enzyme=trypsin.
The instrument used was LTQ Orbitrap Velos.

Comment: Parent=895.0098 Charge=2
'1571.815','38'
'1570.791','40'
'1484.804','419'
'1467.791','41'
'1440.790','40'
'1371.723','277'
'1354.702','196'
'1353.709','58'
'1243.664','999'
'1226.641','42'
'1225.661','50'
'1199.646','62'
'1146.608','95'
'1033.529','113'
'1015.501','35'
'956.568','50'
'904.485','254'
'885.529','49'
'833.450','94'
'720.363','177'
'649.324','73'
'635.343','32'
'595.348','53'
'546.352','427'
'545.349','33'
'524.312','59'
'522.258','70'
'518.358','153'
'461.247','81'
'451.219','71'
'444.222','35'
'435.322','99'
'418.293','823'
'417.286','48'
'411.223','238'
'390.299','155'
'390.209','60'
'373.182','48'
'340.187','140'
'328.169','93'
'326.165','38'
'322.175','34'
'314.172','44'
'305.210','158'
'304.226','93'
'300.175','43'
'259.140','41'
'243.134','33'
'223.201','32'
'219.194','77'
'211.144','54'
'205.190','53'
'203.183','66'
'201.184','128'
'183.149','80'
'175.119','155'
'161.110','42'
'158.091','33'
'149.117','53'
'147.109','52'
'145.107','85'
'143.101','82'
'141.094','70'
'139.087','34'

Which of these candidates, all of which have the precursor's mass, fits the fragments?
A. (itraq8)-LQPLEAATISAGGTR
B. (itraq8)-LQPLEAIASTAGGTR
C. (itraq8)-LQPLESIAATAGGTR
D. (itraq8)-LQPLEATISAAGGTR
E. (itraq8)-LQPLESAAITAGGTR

Option B, (itraq8)-LQPLEAIASTAGGTR. Matches among the b and y ions: 13 for A, 15 for B, 11 for C, 13 for D and 11 for E.

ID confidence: 0.99
Peak assignments:
158.091	y1-17
175.119	y1
183.149	int PL-28
211.144	int PL
243.134	int LE
259.140	y2-17
305.210	whole tag
314.172	int LEA
322.175	int PLE-18
340.187	int PLE
373.182	y4-17
390.209	y4
390.299	a1
411.223	int PLEA
418.293	b1
444.222	y5-17
461.247	y5
518.358	a2
546.352	b2
595.348	int PLEAIA
649.324	y7
720.363	y8
833.450	y9
885.529	b5
904.485	y10
956.568	b6
1033.529	y11
1146.608	y12
1225.661	y13-18
1226.641	y13-17
1243.664	y13
1353.709	y14-18
1354.702	y14-17
1371.723	y14